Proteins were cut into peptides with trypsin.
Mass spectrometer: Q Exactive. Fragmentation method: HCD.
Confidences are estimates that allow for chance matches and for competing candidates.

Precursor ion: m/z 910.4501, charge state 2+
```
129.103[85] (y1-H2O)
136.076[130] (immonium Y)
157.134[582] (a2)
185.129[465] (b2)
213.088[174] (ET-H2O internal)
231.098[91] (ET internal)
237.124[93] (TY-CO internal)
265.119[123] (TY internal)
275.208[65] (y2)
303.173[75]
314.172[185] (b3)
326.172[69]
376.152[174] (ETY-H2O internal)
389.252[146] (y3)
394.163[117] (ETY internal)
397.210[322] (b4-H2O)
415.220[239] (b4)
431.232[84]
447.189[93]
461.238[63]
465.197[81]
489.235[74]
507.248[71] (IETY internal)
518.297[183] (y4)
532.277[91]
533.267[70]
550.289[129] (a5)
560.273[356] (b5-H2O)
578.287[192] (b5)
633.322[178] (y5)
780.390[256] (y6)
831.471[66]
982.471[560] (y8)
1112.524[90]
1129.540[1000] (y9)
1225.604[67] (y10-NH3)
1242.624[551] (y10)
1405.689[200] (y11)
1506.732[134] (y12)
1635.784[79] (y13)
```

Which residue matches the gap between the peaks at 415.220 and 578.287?
Between the peaks lies a gap of 163.067, matching tyrosine (Y), for which the residue mass is 163.063.

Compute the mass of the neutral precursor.
The calculation (m/z − 1.00728) × 2 returns 1818.886 Da.

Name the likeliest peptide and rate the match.
  AIETYIFAMFDENKK	firm